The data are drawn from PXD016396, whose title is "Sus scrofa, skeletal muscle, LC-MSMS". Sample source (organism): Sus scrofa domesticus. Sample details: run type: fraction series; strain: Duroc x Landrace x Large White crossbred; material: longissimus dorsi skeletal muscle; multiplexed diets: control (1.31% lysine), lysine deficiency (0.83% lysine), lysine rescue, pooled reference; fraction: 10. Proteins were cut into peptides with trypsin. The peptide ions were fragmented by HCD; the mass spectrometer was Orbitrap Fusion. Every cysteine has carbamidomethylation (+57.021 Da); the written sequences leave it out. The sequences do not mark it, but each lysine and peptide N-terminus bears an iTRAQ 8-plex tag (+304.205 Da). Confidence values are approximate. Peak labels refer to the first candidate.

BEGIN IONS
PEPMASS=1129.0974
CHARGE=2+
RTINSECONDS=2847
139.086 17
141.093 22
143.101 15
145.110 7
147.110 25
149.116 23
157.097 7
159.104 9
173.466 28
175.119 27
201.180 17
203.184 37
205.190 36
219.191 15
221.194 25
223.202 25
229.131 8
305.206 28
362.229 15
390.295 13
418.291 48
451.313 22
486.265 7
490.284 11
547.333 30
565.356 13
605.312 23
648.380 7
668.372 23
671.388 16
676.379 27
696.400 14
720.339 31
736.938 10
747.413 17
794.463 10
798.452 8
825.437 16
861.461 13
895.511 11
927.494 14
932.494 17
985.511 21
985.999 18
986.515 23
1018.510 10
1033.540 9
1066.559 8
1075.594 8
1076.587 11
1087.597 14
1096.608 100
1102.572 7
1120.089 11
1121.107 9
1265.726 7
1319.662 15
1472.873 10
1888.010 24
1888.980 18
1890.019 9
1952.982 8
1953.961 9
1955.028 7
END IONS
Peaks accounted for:
451.313: y1
565.356: y2
696.400: y3
825.437: y4
1066.559: y6
418.291: b1
547.333: b2
676.379: b3
747.413: b4
861.461: b6
932.494: b7
1033.540: b8
1319.662: b11
1102.572: b9-18
390.295: a1
648.380: a3
1120.089: prec-18^2+
Plausible peptides:
1. LEEAGGATSAQIEMNK - 99%
Error: -3.5 ppm | Intensity explained: 25% | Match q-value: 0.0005